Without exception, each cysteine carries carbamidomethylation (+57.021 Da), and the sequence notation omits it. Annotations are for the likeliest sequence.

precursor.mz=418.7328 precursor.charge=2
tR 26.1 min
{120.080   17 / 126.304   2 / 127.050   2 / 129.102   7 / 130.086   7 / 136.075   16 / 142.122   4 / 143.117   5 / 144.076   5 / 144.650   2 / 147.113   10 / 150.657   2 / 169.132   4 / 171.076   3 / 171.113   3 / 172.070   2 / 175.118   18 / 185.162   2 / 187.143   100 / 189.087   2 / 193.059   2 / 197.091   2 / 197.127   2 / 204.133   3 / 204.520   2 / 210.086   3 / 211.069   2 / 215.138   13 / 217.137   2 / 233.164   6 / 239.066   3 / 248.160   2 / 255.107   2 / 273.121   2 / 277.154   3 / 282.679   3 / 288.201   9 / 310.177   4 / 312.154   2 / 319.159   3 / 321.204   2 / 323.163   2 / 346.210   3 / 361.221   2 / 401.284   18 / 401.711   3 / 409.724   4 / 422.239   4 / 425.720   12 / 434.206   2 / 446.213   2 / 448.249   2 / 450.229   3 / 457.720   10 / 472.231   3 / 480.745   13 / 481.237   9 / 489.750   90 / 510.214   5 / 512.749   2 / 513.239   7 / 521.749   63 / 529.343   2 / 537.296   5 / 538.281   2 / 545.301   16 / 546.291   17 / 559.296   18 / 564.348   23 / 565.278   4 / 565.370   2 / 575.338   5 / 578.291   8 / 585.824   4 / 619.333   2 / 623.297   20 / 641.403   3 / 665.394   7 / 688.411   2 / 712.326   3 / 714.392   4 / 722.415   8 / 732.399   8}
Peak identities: 136.075: imm(Y) | 144.076: a2 | 172.070: b2 | 175.118: y1 | 255.107: b3-H2O | 273.121: b3 | 282.679: y4^2 | 288.201: y2 | 401.284: y3 | 409.724: parent-H2O^2 | 564.348: y4 | 665.394: y5 | 722.415: y6
Potential peptides:
1. NGTYLLR [99%]
Modifications: none; Molecular formula: C37H61N11O11; Calculated monoisotopic mass: 835.4552 Da; Mass error: -5.0 ppm; Protein's organism: Caenorhabditis elegans; Residues the ladder does not order: none

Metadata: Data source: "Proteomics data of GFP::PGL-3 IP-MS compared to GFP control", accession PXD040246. The specimen is from Caenorhabditis elegans. Conditions of this sample: material: embryos; treatment: heat stress (26 °C); extract: GFP-Trap immunoprecipitation. Digestion was done with trypsin. The instrument in this experiment was Orbitrap Exploris 480; ions were fragmented by HCD.